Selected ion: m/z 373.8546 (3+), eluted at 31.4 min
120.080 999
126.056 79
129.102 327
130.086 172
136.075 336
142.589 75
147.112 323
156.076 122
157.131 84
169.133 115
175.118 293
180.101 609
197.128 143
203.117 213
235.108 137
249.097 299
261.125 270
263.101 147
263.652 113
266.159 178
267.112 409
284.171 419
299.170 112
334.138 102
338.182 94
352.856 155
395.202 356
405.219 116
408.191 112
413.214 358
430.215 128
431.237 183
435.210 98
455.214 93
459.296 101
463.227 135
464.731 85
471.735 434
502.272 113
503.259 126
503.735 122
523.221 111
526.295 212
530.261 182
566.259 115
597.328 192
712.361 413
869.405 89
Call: LM(+15.99)FDALEHK (near certain)
Calculated mass: 1118.5430 Da; Explained intensity: 60%; From protein: Ubiquitin carboxyl-terminal hydrolase 47 (CELE_T05H10.1, Q22240); Species: Caenorhabditis elegans; Observed mass: 1118.542 Da
Peak annotations: 120.080 [immonium F]; 129.102 [y1-H2O]; 130.086 [y1-NH3]; 142.589 [y2 2+]; 147.112 [y1]; 197.128 [b2-CH4SO]; 235.108 [int(FD-CO)]; 261.125 [b2]; 263.101 [int(FD)]; 263.652 [y4 2+]; 266.159 [y2-H2O]; 284.171 [y2]; 299.170 [y5 2+]; 334.138 [int(FDA)]; 395.202 [y3-H2O]; 408.191 [b3]; 413.214 [y3]; 430.215 [y7 2+]; 471.735 [y8-CH4SO 2+]; 503.735 [y8 2+]; 523.221 [b4]; 526.295 [y4]; 530.261 [b5-CH4SO]; 597.328 [y5]; 712.361 [y6]

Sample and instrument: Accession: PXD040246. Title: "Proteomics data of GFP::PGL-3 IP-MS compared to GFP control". In terms of species, the sample is from Caenorhabditis elegans. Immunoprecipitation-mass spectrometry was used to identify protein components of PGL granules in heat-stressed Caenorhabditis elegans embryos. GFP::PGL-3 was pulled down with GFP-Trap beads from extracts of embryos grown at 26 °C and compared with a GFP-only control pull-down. Digestion protease: trypsin. How were the spectra acquired? On Orbitrap Exploris 480, using HCD.